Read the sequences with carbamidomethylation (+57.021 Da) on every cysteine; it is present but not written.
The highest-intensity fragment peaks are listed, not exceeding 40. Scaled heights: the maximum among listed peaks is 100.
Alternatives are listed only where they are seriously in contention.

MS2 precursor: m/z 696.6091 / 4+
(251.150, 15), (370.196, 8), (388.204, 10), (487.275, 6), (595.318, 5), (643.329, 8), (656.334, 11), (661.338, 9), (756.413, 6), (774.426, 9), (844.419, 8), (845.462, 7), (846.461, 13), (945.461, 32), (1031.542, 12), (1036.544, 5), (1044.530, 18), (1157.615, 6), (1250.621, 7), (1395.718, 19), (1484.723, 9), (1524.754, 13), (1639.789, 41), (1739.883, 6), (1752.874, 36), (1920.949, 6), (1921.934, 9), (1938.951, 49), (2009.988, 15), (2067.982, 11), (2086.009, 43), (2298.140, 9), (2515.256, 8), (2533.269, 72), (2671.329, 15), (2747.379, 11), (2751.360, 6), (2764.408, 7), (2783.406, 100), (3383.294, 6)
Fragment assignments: 251.150 is b2; 370.196 is b3-H2O; 388.204 is b3; 487.275 is b4; 643.329 is b6-H2O; 656.334 is y6; 661.338 is b6; 756.413 is b7-H2O; 774.426 is b7; 844.419 is y8; 845.462 is b8; 945.461 is y9; 1031.542 is b9; 1044.530 is y10; 1157.615 is y11; 1395.718 is y13; 1524.754 is y14; 1639.789 is y15; 1739.883 is b15; 1752.874 is y16; 1920.949 is y17-H2O; 1921.934 is y17-NH3; 1938.951 is y17; 2009.988 is y18; 2515.256 is y23-H2O; 2533.269 is y23; 2783.406 is precursor
Rank 1: LHHVSSLAWLDEHTLVTTSHDASVK (near certain)
Mods: none
Mass error: +1.2 ppm
Organism: Mus musculus
Residues whose order the peaks leave open: L1-H2, H13-T14, T18-S19, H20-K25

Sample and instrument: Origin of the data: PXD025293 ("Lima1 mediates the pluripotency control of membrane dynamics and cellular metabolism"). The sample was sourced from Mus musculus. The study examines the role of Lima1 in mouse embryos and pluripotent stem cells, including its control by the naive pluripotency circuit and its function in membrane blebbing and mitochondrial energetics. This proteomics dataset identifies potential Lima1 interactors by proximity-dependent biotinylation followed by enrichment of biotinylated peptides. Recorded for this sample: treatment: proximity-dependent biotinylation of Lima1 interactors; extract: anti-biotin antibody enrichment of biotinylated peptides. The proteins underwent trypsin digestion. These spectra were measured on timsTOF Pro. Fragment peaks have been charge-reduced to 1+ wherever their charge could be determined.